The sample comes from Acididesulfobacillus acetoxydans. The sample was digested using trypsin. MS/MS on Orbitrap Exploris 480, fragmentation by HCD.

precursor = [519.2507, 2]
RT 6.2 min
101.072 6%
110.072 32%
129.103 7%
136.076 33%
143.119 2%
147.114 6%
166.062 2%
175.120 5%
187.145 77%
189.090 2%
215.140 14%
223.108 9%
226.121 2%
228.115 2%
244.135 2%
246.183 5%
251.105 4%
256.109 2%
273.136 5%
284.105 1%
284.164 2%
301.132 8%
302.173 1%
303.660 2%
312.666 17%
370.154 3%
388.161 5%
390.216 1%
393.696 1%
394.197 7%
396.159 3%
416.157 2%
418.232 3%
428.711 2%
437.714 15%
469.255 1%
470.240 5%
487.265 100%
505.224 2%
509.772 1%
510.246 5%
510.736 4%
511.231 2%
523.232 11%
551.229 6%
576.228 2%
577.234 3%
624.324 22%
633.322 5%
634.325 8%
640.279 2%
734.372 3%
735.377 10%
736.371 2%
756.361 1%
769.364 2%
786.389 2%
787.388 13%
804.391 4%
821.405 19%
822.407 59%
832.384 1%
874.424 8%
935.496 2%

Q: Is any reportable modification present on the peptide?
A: No modification to report.

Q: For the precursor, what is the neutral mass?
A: Result 1036.487 Da; calc: (m/z − 1.00728) × 2.

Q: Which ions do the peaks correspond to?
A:
101.072 Q immonium
110.072 H immonium
136.076 Y immonium
175.120 y1
223.108 a2
226.121 int PQ
244.135 y4++
251.105 b2
273.136 int YH-CO
301.132 int YH
303.660 y5-H2O++
312.666 y5++
370.154 int SYH-H2O
388.161 int SYH
390.216 y3
394.197 y6++
396.159 b3-H2O
428.711 y7-H2O++
437.714 y7++
469.255 y4-H2O
470.240 y4-NH3
487.265 y4
510.246 parent-H2O++
510.736 parent-NH3++
523.232 a4
551.229 b4
624.324 y5
787.388 y6
874.424 y7

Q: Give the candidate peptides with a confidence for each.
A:
- YSYHPQSR (prob. 90%)
Probably co-isolated: TLSTSQGDVK/2 at m/z 518.27, with y1 147.114, b2 215.140, y2 246.183, b3 302.173, y4 418.232, y6 633.322, y7 734.372, y8 821.405